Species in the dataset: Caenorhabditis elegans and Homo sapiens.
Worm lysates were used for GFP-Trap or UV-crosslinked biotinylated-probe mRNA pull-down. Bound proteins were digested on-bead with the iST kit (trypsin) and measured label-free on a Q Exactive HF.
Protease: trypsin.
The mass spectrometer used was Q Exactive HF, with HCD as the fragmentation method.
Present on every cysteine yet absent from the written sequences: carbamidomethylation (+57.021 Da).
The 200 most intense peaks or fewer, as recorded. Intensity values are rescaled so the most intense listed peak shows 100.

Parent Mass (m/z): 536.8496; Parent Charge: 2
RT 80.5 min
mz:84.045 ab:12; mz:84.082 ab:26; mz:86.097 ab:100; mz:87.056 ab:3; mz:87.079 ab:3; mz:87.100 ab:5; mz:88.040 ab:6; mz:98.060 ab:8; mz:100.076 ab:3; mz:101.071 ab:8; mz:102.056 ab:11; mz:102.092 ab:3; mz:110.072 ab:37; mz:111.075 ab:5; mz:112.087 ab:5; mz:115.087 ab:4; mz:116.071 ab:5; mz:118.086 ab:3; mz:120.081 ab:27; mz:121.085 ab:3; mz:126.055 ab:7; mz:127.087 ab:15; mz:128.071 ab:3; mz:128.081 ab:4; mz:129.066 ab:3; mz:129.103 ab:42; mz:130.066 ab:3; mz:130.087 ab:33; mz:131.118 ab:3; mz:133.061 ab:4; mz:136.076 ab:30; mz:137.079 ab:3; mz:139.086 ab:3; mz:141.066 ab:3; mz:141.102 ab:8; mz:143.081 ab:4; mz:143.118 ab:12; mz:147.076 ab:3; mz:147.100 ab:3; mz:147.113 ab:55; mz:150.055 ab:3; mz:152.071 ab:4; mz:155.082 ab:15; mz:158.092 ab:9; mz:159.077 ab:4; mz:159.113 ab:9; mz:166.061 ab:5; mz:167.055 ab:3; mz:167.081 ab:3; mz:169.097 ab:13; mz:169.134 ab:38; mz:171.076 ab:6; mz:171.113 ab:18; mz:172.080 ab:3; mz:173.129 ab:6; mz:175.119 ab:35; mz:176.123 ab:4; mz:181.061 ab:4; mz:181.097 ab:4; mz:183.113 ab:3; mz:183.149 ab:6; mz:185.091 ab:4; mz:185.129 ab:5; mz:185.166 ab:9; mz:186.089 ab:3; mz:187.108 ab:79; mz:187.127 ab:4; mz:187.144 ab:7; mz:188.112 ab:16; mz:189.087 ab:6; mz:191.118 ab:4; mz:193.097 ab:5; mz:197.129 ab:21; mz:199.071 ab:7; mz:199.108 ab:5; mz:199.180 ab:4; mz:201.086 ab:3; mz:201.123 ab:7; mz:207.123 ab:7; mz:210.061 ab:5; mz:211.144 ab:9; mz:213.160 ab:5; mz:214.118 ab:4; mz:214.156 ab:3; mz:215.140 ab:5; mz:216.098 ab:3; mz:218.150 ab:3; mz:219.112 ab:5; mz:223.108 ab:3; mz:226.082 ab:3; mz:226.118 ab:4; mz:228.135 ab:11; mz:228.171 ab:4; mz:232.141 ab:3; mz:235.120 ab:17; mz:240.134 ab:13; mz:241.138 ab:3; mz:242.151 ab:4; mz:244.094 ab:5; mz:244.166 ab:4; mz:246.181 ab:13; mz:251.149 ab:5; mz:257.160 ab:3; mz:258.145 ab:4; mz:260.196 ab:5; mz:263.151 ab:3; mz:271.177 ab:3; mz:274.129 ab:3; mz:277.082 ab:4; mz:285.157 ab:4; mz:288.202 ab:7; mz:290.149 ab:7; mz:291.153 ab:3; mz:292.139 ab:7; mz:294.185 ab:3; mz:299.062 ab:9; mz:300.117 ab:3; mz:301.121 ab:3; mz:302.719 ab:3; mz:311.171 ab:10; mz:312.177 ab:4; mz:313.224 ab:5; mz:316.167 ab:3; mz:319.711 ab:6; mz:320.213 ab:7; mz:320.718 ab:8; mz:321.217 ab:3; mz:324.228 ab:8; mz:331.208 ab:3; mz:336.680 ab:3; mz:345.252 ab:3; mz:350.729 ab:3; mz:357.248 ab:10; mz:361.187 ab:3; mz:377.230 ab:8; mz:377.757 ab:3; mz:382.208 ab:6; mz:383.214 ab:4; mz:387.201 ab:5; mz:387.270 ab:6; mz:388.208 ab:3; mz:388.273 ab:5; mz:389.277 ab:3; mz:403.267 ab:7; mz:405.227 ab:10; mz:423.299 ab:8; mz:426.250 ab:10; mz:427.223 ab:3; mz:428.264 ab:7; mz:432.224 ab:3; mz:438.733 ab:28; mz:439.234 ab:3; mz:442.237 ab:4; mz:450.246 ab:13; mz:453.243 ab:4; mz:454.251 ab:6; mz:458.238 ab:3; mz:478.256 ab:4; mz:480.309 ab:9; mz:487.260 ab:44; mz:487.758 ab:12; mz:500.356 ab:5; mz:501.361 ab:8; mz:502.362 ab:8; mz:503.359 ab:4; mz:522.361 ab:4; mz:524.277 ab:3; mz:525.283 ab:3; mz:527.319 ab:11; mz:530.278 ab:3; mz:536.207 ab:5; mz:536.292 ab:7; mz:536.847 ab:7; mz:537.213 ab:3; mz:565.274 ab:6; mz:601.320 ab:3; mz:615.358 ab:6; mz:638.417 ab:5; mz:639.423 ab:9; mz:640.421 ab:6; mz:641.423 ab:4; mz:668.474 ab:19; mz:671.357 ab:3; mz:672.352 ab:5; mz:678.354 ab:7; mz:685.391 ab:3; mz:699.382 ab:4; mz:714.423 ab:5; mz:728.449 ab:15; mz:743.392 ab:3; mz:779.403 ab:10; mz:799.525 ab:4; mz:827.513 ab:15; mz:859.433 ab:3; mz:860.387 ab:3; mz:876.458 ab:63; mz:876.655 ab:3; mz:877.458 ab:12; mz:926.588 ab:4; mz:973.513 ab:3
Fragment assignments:
147.113: y(1) +K
246.181: y(2) +V
345.252: y(3) +V
668.474: y(6) +PLI
403.267: y(7)++ +H
480.309: y(9)++ +GP
171.113: b(2) +LG
405.227: b(4) +PH
615.358: b(6) +PL
728.449: b(7) +I
827.513: b(8) +V
926.588: b(9) +V
129.103: y(1)-H2O
130.087: y(1)-NH3
228.171: y(2)-H2O
143.118: a(2)
377.230: a(4)
799.525: a(8)
536.847: precursor++
292.139: internal GPH
324.228: internal PLI
423.299: internal PLIV
84.082: imm. K-NH3
86.097: imm. L/I
110.072: imm. H
87.100: imm. L/I iso1
111.075: imm. H iso1
Likeliest peptide: LGPHPLIVVK
Certainty: 0.99
PTMs: none
Calculated mass: 1071.6805 Da
Explained intensity: 28%
Bonds covered: 8 of 9
Order taken from the database: P5-L6